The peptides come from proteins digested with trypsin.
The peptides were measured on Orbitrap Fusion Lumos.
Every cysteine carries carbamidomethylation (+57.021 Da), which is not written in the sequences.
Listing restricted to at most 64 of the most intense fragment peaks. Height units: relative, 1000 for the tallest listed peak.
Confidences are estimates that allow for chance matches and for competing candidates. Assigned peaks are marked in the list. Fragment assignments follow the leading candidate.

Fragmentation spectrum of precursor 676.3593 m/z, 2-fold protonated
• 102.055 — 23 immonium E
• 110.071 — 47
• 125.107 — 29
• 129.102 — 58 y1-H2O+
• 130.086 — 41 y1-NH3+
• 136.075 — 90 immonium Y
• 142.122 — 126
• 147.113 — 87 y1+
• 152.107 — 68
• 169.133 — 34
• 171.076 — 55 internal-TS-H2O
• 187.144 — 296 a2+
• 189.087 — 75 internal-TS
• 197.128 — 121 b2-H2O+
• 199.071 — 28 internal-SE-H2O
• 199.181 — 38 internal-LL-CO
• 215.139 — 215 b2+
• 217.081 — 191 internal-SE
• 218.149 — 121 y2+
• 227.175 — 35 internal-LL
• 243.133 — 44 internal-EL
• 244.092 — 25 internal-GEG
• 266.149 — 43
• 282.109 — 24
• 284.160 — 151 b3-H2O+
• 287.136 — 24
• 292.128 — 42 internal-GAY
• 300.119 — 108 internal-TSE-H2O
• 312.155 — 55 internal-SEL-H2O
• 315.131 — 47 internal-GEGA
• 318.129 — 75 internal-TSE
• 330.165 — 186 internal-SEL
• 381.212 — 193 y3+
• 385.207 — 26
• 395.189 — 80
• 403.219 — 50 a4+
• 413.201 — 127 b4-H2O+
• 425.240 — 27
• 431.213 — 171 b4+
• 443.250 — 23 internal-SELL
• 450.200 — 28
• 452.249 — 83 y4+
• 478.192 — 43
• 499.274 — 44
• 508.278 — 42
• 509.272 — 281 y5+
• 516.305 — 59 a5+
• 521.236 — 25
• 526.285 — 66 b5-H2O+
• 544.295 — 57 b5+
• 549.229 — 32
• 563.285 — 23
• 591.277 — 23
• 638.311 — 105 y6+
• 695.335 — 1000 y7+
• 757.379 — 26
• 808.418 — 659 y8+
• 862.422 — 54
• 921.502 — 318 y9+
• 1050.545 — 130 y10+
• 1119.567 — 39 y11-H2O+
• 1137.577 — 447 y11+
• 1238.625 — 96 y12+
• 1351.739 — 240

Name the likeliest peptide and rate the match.
LTSELLGEGAYAK (confidence 0.99)

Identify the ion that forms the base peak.
m/z 695.335 is due to y7+, that is, the last 7 residues (GEGAYAK), charge 1+.

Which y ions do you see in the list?
y1, y2, y3, y4, y5, y6, y7, y8, y9, y10, y11 and y12.

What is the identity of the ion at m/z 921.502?
At m/z 921.502 the ion is y9+, which denotes the last 9 residues (LLGEGAYAK), charge 1+.

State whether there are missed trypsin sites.
No, none.